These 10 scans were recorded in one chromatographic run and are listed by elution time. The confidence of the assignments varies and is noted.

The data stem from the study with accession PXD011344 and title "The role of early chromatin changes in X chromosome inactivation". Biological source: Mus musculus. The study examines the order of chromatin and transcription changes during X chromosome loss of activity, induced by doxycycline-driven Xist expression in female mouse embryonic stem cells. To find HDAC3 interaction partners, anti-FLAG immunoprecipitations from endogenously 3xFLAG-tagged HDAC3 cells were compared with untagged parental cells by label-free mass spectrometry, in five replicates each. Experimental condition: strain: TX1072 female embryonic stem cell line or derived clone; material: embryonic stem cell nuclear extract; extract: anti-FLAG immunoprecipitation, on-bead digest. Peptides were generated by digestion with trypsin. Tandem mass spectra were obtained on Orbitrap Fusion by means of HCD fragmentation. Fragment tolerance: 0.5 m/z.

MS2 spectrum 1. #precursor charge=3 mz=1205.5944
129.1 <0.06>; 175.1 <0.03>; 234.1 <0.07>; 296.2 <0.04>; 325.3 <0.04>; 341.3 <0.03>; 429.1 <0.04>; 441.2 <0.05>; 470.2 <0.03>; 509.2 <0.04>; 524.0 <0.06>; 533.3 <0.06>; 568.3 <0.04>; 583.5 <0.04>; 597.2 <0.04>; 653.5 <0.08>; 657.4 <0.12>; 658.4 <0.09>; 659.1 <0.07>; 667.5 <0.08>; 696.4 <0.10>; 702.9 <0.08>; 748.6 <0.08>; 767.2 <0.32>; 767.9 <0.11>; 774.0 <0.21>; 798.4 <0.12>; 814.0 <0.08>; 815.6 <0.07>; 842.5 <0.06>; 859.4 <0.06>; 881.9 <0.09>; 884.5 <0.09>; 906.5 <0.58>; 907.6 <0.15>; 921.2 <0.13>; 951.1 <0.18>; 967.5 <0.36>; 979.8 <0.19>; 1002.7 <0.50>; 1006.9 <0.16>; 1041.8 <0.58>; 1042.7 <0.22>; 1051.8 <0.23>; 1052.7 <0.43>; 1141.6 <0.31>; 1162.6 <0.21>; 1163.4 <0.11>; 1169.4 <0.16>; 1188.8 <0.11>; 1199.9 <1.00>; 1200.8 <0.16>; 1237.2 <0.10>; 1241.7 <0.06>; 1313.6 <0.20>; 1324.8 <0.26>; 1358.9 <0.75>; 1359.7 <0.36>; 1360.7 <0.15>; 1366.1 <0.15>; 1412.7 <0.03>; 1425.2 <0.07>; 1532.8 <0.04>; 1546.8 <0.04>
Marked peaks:
* 1041.8 = y19++
* 967.5 = b9
* 767.2 = b15++
* 1141.6 = y10
* 1366.1 = b26++
* 921.2 = y16++
* 657.4 = b20+++
* 1237.2 = b24++
* 884.5 = y8
* 667.5 = b13++
* 702.9 = b14++
* 815.6 = b16++
* 234.1 = y2
* 129.1 = y1-H2O
* 1532.8 = b15
* 470.2 = b4
* 341.3 = b3
Candidate: ALREKGPSQPPTAAQPSGPVNMEETRPEGGYFSK via the M+1 peak
Probability correct: 80%

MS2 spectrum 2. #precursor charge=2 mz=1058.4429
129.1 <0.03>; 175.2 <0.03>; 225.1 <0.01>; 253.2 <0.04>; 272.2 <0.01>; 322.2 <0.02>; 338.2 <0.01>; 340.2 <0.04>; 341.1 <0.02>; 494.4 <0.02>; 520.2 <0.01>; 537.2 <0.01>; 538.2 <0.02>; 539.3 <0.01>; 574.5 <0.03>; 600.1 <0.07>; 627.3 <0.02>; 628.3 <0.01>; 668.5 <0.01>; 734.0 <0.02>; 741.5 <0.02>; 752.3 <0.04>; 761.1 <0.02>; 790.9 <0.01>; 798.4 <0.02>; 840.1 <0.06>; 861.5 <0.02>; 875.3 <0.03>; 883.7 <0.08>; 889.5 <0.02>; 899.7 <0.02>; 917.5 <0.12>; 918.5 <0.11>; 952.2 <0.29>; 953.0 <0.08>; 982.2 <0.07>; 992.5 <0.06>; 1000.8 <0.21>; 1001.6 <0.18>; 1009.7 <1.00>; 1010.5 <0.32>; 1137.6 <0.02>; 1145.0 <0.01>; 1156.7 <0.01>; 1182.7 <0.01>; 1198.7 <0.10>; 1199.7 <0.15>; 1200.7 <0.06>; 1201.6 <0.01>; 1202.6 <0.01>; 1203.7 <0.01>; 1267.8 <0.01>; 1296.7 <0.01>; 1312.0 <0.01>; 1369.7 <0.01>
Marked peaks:
* 1009.7 = parent-H3PO4++
* 952.2 = y16-H3PO4++
* 1000.8 = y16++
* 883.7 = y15-H3PO4++
* 840.1 = y14-H3PO4++
* 340.2 = b3
* 253.2 = b2
* 752.3 = y5
* 175.2 = y1
* 538.2 = b5
* 322.2 = b3-H2O
* 494.4 = y3
* 539.3 = b5 iso1
Candidate: DHSPTPS[+79.9663]VFNSDEERYR
Probability correct: 45%
Other possibilities: DHSPTPSVFNS[+79.9663]DEERYR [35%]; DHSPT[+79.9663]PSVFNSDEERYR [10%]
Taxon: Mus musculus

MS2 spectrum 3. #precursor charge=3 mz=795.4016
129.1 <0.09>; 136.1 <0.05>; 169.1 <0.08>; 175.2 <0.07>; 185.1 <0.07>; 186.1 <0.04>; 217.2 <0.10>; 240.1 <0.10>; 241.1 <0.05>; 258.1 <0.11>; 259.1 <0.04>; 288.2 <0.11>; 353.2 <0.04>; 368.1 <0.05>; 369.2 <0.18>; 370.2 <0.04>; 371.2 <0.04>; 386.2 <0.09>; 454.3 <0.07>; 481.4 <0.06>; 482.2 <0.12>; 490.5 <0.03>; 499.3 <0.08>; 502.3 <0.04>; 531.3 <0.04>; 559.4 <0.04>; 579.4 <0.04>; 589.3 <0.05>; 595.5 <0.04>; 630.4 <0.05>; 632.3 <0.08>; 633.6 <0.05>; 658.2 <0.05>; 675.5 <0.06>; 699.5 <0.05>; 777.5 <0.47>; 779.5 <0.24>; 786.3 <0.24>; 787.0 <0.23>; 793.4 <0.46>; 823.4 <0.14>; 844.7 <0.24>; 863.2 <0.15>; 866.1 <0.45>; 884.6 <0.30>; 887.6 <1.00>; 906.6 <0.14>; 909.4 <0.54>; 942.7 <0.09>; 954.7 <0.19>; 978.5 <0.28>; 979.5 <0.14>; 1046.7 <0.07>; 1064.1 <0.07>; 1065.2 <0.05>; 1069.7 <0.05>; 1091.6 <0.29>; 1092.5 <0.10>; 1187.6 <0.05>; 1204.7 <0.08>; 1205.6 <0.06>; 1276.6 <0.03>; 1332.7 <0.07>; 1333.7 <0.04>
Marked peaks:
* 909.4 = b8-NH3
* 777.5 = y15-H2O++
* 786.3 = y15++
* 482.2 = b4-NH3
* 240.1 = b2-NH3
* 129.1 = b2++
* 942.7 = y18++
* 499.3 = b4
* 175.2 = y1
* 1064.1 = y20++
* 699.5 = b6
* 658.2 = y12++
* 1187.6 = y11
* 353.2 = b3-NH3
Candidate: QQLEEALNAAQEEEGNLAAAKR via the M+1 peak
Probability correct: 90%
Mods: none
Elemental formula: C98H163N31O38
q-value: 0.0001
Taxon: Mus musculus

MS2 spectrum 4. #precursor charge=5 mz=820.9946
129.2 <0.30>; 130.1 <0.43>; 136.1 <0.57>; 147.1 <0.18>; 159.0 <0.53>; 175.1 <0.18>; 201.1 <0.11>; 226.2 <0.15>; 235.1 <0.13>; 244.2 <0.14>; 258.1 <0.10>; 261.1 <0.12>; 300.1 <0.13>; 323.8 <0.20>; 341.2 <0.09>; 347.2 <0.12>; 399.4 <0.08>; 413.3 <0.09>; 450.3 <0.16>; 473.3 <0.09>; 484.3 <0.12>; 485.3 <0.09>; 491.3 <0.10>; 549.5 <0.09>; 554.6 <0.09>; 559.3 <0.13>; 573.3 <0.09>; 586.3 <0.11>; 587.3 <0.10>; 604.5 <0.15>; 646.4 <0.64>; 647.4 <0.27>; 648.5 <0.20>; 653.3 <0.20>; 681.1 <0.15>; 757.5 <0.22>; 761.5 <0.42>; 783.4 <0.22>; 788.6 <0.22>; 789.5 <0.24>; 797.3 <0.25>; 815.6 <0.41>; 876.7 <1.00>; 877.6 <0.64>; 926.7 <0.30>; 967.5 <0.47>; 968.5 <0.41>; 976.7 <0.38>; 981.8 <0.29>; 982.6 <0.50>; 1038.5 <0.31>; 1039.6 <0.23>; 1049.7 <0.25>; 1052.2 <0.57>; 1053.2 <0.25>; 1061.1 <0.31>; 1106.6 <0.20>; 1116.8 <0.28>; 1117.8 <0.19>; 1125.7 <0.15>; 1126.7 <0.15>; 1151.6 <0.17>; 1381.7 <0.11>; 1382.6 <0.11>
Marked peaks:
* 876.7 = y16++
* 646.4 = y6
* 136.1 = Imm-Y
* 159.0 = Imm-W
* 967.5 = b10
* 130.1 = y1-NH3
* 761.5 = y7
* 976.7 = y18++
* 129.2 = y1-H2O
* 1116.8 = b20-H2O++
* 647.4 = y6 iso1
* 797.3 = b8
* 323.8 = y6++
* 147.1 = y1
* 175.1 = b2
* 450.3 = y4
* 484.3 = b5-H2O or b10++
* 347.2 = y3
* 573.3 = b6
* 413.3 = b4-H2O
* 549.5 = y5
* 399.4 = b8++
Candidate: SSQQAASHVAPKETFTYEWTVPKEM[+15.9949]GPTYADPVCLSK via the M+1 peak
Probability correct: 85%
Mods: oxidation on M25
Elemental formula: C182H275N45O59S2
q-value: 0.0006
Taxon: Mus musculus

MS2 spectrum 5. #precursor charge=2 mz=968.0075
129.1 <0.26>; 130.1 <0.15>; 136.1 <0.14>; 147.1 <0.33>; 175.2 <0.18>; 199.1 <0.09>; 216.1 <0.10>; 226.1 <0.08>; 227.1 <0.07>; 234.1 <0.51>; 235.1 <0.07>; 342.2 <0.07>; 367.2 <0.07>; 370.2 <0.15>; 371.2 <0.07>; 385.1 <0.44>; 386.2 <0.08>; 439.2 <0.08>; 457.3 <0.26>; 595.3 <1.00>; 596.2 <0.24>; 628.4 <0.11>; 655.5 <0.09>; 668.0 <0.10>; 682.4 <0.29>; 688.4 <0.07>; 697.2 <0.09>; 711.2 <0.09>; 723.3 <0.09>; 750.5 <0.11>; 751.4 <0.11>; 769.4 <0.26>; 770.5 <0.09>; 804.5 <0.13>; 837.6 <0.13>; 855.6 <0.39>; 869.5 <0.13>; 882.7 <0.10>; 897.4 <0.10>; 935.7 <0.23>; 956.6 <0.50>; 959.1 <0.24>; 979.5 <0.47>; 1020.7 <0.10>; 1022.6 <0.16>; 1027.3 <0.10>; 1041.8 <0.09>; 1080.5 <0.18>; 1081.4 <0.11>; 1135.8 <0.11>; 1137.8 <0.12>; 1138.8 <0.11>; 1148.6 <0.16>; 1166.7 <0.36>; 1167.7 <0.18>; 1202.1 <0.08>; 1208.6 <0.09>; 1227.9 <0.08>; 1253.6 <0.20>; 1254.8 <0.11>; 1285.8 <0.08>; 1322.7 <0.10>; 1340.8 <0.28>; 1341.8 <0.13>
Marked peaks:
* 595.3 = y5
* 234.1 = y2
* 956.6 = b10
* 979.5 = y9
* 385.1 = y3
* 855.6 = b9
* 1166.7 = b12
* 147.1 = y1
* 682.4 = y6
* 1340.8 = b14
* 129.1 = y1-H2O
* 769.4 = y7
* 457.3 = b5
* 959.1 = parent-H2O++
* 596.2 = y5 iso1
* 1253.6 = b13
* 1167.7 = b12 iso1
* 1080.5 = y10
* 1148.6 = b12-H2O
* 370.2 = b4
* 1341.8 = b14 iso1
* 1254.8 = b13 iso1
* 1081.4 = y10 iso1
* 1322.7 = b14-H2O
* 216.1 = y2-H2O
* 770.5 = y7 iso1
* 655.5 = b7
* 439.2 = b5-H2O
* 386.2 = y3 iso1
* 342.2 = a4
* 367.2 = y3-H2O
Candidate: KGLASPTSITPISSPLC[+47.9847]SK
Probability correct: 90%
Mods: trioxidation on C17
Elemental formula: C82H143N21O30S
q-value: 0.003
Taxon: Mus musculus

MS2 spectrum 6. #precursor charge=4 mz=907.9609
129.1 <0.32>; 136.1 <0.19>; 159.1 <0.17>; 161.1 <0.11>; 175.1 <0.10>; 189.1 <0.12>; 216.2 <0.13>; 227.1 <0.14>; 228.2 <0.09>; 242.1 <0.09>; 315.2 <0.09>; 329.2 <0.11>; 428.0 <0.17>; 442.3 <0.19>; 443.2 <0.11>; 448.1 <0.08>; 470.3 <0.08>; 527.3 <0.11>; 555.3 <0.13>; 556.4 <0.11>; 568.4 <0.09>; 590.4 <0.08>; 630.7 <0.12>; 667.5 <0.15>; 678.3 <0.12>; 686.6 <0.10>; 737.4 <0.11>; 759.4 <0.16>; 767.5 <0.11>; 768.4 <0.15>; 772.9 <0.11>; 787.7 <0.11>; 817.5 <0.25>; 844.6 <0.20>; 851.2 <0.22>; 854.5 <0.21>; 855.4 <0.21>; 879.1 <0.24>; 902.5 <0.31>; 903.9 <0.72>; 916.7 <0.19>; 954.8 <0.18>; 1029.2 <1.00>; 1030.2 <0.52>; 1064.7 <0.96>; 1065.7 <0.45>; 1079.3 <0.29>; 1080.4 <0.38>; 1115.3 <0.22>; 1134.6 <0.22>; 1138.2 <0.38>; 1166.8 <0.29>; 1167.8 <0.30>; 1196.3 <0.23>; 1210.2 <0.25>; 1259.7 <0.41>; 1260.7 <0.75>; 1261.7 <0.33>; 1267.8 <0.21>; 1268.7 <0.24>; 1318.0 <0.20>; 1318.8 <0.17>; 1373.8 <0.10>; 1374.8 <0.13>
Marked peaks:
* 1029.2 = y17++
* 1167.8 = y30+++
* 1115.3 = y19++
* 1267.8 = y10
* 855.4 = y6
* 1318.0 = y22++
* 136.1 = Imm-Y
* 954.8 = y24+++
* 159.1 = Imm-W
* 667.5 = y16+++
* 768.4 = b7
* 1374.8 = y23++
* 767.5 = y12++
* 686.6 = y17+++
* 315.2 = b3
Candidate: KVSPNELILGWYATGHDITEHSVLIHEYYSR[+0.9840]
Probability correct: 55%
Other possibilities: KVSPNELILGWYATGHDITEHSVLIHEYYSR via the M+1 peak [20%]

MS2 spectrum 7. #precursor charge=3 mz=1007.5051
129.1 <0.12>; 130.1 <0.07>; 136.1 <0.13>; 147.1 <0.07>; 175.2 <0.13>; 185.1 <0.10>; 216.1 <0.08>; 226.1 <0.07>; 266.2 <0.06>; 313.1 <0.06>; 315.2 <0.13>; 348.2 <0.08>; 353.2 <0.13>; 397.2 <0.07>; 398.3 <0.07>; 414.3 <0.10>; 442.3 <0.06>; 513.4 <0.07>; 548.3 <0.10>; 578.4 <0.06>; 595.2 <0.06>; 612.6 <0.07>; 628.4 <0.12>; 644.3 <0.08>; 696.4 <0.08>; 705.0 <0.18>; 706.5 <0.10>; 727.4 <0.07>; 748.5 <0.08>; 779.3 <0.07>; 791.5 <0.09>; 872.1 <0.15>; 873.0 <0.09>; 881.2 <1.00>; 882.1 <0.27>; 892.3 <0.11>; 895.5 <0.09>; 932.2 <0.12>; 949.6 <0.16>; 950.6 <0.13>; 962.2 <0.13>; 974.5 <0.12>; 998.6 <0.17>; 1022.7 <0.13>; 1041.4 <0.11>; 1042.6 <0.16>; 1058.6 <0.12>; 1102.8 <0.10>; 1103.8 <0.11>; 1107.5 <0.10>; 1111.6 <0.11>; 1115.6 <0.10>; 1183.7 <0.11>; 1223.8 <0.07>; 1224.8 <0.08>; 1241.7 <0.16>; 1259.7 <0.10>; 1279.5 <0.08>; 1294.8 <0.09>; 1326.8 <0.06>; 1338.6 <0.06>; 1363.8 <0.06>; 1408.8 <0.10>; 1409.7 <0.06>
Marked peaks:
* 881.2 = y18++
* 705.0 = y14++
* 949.6 = y10
* 1241.7 = b12-H2O
* 872.1 = y18-H2O++
* 315.2 = b3
* 129.1 = y1-H2O
* 1183.7 = y12
* 892.3 = y9
* 414.3 = b4
* 1259.7 = b12
* 1408.8 = y14
* 548.3 = y5
* 1294.8 = y26-H2O++ or y13-NH3
* 748.5 = y7
* 644.3 = y6-NH3
* 348.2 = y3
* 397.2 = b4-NH3
* 147.1 = y1
* 1409.7 = y14 iso1
* 1338.6 = b13-H2O
Candidate: QSVVPSQSLMTTPPASPQSFGSGSLSINSK via the M+1 peak
Probability correct: 85%
Mods: none
Elemental formula: C129H211N35O46S
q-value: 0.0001
Taxon: Mus musculus

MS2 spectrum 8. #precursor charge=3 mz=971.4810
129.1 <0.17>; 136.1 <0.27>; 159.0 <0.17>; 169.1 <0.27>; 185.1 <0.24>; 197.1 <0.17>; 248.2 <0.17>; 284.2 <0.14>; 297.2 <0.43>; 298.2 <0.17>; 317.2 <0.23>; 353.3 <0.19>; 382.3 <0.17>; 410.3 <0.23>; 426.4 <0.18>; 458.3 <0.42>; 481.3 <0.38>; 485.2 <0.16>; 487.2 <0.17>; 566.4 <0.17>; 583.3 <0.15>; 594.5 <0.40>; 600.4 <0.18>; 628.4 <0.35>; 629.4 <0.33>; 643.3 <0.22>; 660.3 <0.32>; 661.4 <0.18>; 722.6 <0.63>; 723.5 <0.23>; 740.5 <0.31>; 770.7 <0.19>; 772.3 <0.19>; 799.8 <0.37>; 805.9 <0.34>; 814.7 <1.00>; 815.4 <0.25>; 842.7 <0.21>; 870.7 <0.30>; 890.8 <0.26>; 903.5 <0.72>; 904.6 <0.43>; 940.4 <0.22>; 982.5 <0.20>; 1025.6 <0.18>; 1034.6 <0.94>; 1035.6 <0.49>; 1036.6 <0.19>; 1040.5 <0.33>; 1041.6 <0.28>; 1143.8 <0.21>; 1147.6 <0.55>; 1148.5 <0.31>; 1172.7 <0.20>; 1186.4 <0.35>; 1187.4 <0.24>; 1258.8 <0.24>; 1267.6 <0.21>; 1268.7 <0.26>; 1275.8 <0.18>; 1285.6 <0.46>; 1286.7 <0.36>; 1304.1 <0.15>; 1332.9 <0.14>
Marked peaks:
* 814.7 = y15++
* 1034.6 = y9
* 903.5 = y8
* 722.6 = y13++
* 1147.6 = y10
* 1035.6 = y9 iso1
* 1285.6 = b13
* 904.6 = y8 iso1
* 458.3 = y4
* 1286.7 = b13 iso1
* 1186.4 = b12
* 1148.5 = y10 iso1
* 740.5 = y7
* 136.1 = Imm-Y
* 1268.7 = b13-NH3
* 1187.4 = b12 iso1
* 317.2 = b3
* 940.4 = b19++
* 643.3 = y6 or b13++
* 1267.6 = b13-H2O or b25-H2O++
* 982.5 = b10-H2O
* 600.4 = b6
* 1275.8 = y11
* 129.1 = y1-H2O
* 487.2 = b5
* 248.2 = y2
* 583.3 = b6-NH3
Candidate: MGQLGLGNQTDAVPSPAQIMYN[-17.0265]GQPITK
Probability correct: 35%

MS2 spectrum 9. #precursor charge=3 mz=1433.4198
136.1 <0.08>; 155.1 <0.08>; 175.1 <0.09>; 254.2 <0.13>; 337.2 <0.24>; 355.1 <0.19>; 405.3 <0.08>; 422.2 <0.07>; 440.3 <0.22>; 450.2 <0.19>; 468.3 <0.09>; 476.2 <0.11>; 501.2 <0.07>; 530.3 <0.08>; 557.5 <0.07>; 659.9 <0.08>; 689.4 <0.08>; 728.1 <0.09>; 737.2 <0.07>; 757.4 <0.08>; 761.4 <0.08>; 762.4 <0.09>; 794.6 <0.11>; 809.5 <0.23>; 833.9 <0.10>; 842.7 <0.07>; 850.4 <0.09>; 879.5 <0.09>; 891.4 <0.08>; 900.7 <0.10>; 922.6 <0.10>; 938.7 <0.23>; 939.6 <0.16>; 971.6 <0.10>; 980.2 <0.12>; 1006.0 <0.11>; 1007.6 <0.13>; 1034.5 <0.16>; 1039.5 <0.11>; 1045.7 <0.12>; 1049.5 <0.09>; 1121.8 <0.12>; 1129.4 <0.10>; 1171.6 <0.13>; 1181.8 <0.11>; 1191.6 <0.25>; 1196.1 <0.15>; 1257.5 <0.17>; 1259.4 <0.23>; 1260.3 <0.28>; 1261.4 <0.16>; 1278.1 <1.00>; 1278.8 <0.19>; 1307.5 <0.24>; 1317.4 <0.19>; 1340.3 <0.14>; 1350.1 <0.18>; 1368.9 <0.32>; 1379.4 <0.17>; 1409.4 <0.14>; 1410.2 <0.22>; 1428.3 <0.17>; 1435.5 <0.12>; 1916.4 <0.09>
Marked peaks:
* 1278.1 = y33+++
* 337.2 = b4-H2O
* 938.7 = b9 or b17-H2O++
* 809.5 = y14++
* 440.3 = a5
* 450.2 = b5-H2O
* 1317.4 = y23++
* 355.1 = b4
* 1007.6 = y18++
* 1171.6 = b21++
* 254.2 = b3
* 1121.8 = y20++
* 833.9 = b15++
* 922.6 = y16++
* 468.3 = b5
* 1916.4 = y33++
* 175.1 = y1
* 136.1 = Imm-Y
* 891.4 = b16++
* 689.4 = y6-NH3
* 155.1 = b2
Candidate: GPVTIPYPLFQSHVEDLYVEGLPEGIPFRR[+0.9840]PSTYGIPR
Probability correct: 15%
Other possibilities: GPVTIPYPLFQSHVEDLYVEGLPEGIPFR[+0.9840]RPSTYGIPR [10%]

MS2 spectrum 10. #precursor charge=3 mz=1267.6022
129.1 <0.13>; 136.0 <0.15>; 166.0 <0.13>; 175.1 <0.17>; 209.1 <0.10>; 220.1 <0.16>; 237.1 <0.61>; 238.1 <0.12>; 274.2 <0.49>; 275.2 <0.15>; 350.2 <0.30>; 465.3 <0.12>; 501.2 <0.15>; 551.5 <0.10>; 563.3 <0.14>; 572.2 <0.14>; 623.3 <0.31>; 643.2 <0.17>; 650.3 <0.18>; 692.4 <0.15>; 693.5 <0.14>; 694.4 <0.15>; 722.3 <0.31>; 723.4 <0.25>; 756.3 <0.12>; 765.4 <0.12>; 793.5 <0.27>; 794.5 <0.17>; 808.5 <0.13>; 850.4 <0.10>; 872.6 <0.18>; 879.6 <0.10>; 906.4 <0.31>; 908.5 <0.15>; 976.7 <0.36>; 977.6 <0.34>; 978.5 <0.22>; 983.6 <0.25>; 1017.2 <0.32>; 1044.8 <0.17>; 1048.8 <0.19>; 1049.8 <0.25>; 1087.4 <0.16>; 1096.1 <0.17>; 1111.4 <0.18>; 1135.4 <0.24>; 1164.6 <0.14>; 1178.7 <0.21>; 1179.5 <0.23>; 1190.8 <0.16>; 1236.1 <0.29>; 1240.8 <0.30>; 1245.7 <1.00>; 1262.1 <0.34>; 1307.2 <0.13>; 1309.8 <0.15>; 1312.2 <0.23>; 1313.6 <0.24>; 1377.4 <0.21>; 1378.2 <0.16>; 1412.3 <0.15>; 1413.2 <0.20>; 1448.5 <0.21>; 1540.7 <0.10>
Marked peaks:
* 237.1 = b2
* 274.2 = y2
* 722.3 = b7
* 623.3 = b6
* 906.4 = b9
* 350.2 = b3
* 793.5 = b8
* 1312.2 = y22++
* 794.5 = b8 iso1
* 175.1 = y1
* 1412.3 = y24++
* 692.4 = y5
* 694.4 = a7
* 465.3 = b4
* 209.1 = a2
Candidate: VHLDSAVALAAESPVNMMPWQGDTNNMIDRFDVR via the M+1 peak
Probability correct: 15%
Other possibilities: VHLDSAVALAAESPVNMMPWQGDTNN[+0.9840]MIDRFDVR [5%]; VHLDSAVALAAESPVNMMPWQ[+0.9840]GDTNNMIDRFDVR [5%]; VHLDSAVALAAESPVNMMPWQGDTN[+0.9840]NMIDRFDVR [5%]